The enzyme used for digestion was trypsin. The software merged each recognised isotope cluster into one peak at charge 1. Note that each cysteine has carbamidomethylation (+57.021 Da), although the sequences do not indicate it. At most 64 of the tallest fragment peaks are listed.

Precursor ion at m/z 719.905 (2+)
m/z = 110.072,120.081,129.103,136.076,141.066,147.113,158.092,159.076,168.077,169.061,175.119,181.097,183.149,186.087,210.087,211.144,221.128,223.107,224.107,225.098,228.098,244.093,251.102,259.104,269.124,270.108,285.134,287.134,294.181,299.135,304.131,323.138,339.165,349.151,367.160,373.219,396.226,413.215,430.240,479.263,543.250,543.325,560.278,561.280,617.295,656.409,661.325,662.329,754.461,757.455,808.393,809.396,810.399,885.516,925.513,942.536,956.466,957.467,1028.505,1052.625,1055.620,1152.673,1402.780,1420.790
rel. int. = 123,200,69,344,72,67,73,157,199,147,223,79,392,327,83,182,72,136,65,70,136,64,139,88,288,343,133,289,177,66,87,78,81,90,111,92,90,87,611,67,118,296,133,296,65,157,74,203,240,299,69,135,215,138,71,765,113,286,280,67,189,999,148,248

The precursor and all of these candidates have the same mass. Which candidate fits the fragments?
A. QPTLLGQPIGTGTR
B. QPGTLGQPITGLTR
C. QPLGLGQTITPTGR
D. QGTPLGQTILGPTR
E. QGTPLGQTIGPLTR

D
How many b and y ions match? 1 for A, 5 for B, 4 for C, 12 for D and 10 for E.

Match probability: 99%
Labelled peaks:
* 175.119 = y1
* 373.219 = y3
* 430.240 = y4
* 543.325 = y5
* 656.409 = y6
* 757.455 = y7
* 885.516 = y8
* 942.536 = y9
* 1055.620 = y10
* 1152.673 = y11
* 186.087 = b2
* 287.134 = b3
* 413.215 = y4-17
* 925.513 = y9-17
* 168.077 = b2-18
* 169.061 = b2-17
* 269.124 = b3-18
* 270.108 = b3-17
* 367.160 = b4-17
* 479.263 = b5-18
* 158.092 = a2
* 141.066 = GT-18 internal
* 159.076 = GT internal
* 183.149 = PL-28 internal
* 211.144 = PL internal
* 396.226 = PLGQ internal